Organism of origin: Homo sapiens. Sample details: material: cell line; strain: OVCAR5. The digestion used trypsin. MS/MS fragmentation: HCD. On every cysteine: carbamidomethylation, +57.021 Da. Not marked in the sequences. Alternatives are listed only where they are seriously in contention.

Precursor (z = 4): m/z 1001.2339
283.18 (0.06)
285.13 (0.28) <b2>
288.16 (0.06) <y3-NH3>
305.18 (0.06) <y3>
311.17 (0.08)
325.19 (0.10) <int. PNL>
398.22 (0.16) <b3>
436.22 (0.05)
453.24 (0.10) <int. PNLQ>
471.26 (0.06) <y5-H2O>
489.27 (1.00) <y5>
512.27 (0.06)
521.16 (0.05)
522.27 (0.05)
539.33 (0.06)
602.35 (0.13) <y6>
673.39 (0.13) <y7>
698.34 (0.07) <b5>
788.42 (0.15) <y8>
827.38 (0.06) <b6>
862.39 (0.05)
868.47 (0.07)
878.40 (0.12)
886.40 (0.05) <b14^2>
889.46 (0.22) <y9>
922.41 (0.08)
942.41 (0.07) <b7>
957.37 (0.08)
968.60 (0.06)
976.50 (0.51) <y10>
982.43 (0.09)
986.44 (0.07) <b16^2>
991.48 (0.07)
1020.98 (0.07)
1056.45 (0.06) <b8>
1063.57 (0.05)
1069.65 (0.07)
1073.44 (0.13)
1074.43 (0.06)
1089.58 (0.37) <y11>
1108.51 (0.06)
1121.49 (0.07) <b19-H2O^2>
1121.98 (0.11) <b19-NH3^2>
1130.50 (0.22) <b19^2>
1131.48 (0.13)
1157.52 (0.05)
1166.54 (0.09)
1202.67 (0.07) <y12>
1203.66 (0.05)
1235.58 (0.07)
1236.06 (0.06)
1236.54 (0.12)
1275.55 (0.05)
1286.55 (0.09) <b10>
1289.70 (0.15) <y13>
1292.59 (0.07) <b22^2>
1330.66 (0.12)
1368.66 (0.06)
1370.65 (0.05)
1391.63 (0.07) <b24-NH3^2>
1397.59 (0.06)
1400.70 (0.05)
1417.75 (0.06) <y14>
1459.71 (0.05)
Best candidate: FHINWEDNTEKLEDAESSNPNLQSLLSTDALPSASK via the M+1 peak (fairly confident, 90%)
Protein's organism: Homo sapiens
Precursor neutral mass: 4000.906 Da (M+1 peak)
Residues whose order the peaks leave open: F1-H2, N4-W5, T9-E10, K11-D14, A15-E16, S17-N19, P20-L22, P32-S33, A34-K36